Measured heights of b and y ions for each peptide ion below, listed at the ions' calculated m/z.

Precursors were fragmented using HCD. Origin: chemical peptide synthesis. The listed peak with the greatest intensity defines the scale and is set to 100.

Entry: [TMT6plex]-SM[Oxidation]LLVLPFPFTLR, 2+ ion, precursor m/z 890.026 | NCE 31
175.119 27 y1
288.203 6 y2
317.202 24 b1
464.238 16 b2
577.322 23 b3
633.372 13 y5
690.406 32 b4
780.440 4 y6
789.474 47 b5
877.493 100 y7
902.558 61 b6
990.577 66 y8
1089.646 58 y9
1146.679 23 b8
1202.730 38 y10
1315.814 23 y11
1462.849 8 y12
1604.932 4 b12

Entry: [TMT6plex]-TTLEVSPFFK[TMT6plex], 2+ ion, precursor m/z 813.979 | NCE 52
331.218 81 b1
376.276 32 y1
432.266 100 b2
523.344 20 y2
545.350 52 b3
670.413 7 y3
674.392 75 b4
767.465 7 y4
773.461 8 b5
854.497 2 y5
860.493 3 b6

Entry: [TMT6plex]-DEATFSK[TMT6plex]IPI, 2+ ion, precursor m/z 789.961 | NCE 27
229.155 5 y2
342.239 1 y3
345.197 3 b1
474.240 4 b2
545.277 2 b3
619.345 14 b7++
646.325 2 b4
675.887 100 b8++
699.497 1 y4
724.414 3 b9++
786.529 2 y5
793.393 2 b5
933.597 2 y6
1034.645 1 y7
1105.682 2 y8
1234.724 1 y9
1350.767 2 b8